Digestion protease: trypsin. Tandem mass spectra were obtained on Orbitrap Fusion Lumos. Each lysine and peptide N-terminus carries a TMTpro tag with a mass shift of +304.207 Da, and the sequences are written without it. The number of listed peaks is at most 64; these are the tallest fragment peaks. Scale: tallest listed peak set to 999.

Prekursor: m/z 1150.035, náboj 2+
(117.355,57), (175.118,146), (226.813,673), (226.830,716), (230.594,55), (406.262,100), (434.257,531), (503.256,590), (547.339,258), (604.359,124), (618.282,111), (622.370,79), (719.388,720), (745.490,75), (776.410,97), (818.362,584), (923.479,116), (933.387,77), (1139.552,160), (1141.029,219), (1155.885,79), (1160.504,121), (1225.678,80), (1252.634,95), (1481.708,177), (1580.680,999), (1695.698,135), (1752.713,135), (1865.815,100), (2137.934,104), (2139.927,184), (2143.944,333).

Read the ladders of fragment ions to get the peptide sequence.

The 2+ precursor ion, m/z 1150.035, has neutral mass 2298.055 Da.

y series | from C-terminus | start H2O + H+ (19.018):
y1 175.118: +156.100 = R
y? 503.256: +328.138 = residues not identified by this step
y? 618.282: +115.026 = D
y? 818.362: +200.080 = possibly A + E, or C + P (order not shown)
y? 933.387: +115.025 = D
y? 1160.504: +227.117 = possibly L/I + N, or Q + V (order not shown)
y? 1580.680: +420.176 = residues not identified by this step
y? 1695.698: +115.018 = maybe D
y? 1752.713: +57.015 = G
y? 1865.815: +113.102 = L/I
The whole peptide (MH+) lies 433.25 above the last y ion, matching E with the terminal +304.21

b ladder, read from the N-terminal end, beginning with a proton (1.007):
b1 434.257: +433.250 = E with the terminal +304.21
b2 547.339: +113.082 = L/I
b3 604.359: +57.020 = G
b4 719.388: +115.029 = maybe D
b5 776.410: +57.022 = G
b6 923.479: +147.069 = F
b8 1139.552: +216.073 = possibly D + T, or E + S (order not shown)
b9 1252.634: +113.082 = L/I
b11 1481.708: +229.074 = possibly D + N (order not shown)

Across the two ladders, b 1252.634 to the complement of y 933.387: 114.05 = N

Putting the steps together: ELG(115.029 Da)GF(216.073 Da)LND(200.080 Da)D(328.138 Da)R. This is not a full sequence. L is written for L/I.

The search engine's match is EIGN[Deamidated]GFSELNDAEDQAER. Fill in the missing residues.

The gap of 115.029 is N[Deamidated], calculated 115.027.
The gap of 216.073 is SE, calculated 216.075.
The gap of 200.080 is AE, calculated 200.080.
The gap of 328.138 is QAE, calculated 328.138.
Whole peptide: calculated 2298.057 Da, measured 2298.055.

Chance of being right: 0.99
Annotation: y1 at 175.118, a1 at 406.262, b1 at 434.257, y4 at 503.256, b2 at 547.339, b3 at 604.359, y5 at 618.282, b4 at 719.388, b5 at 776.410, y7 at 818.362, b6 at 923.479, y8 at 933.387, b8 at 1139.552, parent-H2O²⁺ at 1141.029, y10 at 1160.504, b9 at 1252.634, b11 at 1481.708, y14 at 1580.680, y15 at 1695.698, y16 at 1752.713, y17 at 1865.815